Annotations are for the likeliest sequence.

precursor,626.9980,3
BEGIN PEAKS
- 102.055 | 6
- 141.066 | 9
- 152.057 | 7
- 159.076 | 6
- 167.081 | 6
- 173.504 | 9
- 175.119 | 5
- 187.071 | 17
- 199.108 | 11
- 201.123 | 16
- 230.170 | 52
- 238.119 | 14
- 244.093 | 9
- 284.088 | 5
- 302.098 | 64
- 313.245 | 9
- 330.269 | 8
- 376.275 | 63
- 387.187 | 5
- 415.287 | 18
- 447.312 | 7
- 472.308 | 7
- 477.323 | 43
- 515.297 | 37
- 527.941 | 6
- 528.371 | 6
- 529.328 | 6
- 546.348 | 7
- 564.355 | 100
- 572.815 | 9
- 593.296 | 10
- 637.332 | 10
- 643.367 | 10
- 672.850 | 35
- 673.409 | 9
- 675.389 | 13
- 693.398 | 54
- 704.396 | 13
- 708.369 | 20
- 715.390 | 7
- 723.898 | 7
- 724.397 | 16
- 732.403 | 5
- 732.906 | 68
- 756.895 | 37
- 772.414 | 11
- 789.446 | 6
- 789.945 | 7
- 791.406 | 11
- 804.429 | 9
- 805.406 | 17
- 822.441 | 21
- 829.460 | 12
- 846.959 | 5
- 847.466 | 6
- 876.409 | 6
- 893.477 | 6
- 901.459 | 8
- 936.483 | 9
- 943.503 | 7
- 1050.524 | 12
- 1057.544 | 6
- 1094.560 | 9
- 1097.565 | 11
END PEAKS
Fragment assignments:
- 376.275: y1
- 477.323: y2
- 564.355: y3
- 693.398: y4
- 822.441: y5
- 936.483: y6
- 1050.524: y8
- 704.396: y9++
- 732.906: y10++
- 789.446: y11++
- 846.959: y12++
- 187.071: b2
- 302.098: b3
- 829.460: b6
- 943.503: b8
- 1057.544: b9
- 546.348: y3-H2O
- 675.389: y4-H2O
- 804.429: y5-H2O
- 723.898: y10-H2O++
- 724.397: y10-NH3++
- 284.088: b3-H2O
- 159.076: a2
- 244.093: internal NE
- 415.287: internal GK(tmt)
- 472.308: internal GK(tmt)G
- 528.371: internal LGK(tmt)
- 529.328: internal GK(tmt)GG
- 102.055: imm. E
- 230.170: intact tag
- 789.945: y11++ isotope
- 847.466: y12++ isotope
Peptide candidates:
1) ADDLGK(tmt)GGNEESTK(tmt), confident, 99%
PTMs: a TMT 6/10/11-plex tag on K6 and a TMT 6/10/11-plex tag on K14 | Cleavages seen: 11 of 13 | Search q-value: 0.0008 | Precursor neutral mass: 1877.972 Da

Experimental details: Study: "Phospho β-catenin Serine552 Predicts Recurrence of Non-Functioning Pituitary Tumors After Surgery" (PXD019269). The sample analysed here came from Homo sapiens. Sample conditions: material: pituitary tumour tissue; clinical group: non-functioning pituitary tumour; extract: TiO2 phosphopeptide enrichment; tmt channels: non-invasive/non-recurrent (126), invasive (127, 129), recurrent (130); fraction: bRPLC fraction 7. Cleavage enzyme: trypsin. How were the spectra acquired? On LTQ Orbitrap, using HCD.